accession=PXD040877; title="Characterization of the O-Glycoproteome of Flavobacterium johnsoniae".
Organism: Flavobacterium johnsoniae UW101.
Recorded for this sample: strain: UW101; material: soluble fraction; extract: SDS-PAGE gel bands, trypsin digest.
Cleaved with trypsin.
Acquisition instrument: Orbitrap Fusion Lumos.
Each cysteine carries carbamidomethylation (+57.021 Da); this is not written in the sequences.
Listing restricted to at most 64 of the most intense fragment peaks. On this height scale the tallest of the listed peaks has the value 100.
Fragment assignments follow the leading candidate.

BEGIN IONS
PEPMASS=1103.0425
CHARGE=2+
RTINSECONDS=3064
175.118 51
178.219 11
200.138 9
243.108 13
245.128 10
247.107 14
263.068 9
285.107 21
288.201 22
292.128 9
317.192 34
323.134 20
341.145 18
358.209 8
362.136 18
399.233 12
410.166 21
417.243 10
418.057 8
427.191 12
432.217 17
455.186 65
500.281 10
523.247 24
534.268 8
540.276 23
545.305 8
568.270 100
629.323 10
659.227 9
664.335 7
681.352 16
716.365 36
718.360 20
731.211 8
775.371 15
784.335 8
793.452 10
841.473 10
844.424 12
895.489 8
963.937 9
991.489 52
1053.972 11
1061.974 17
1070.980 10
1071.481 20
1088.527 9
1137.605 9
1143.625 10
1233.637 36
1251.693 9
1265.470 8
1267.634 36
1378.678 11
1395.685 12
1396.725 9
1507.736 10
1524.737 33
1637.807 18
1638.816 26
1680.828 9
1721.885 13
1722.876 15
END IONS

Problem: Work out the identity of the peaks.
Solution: 175.118 (y1+); 243.108 (int QN); 292.128 (int QY); 317.192 (y3+); 323.134 (b3-H2O+); 341.145 (b3+); 427.191 (a4+); 432.217 (y4+); 455.186 (b4+); 540.276 (a5+); 545.305 (y5+); 568.270 (b5+); 681.352 (b6+); 716.365 (y7+); 844.424 (y8+); 991.489 (y9+); 1267.634 (y11+); 1378.678 (y12-NH3+); 1395.685 (y12+); 1524.737 (y13+); 1637.807 (y14+); 1638.816 (y14+ isotope)

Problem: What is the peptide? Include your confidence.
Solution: [-17.0265]-QTQNIIEQYIFQGNLDAAR
Reliability: near certain, 99%
Runners-up: none close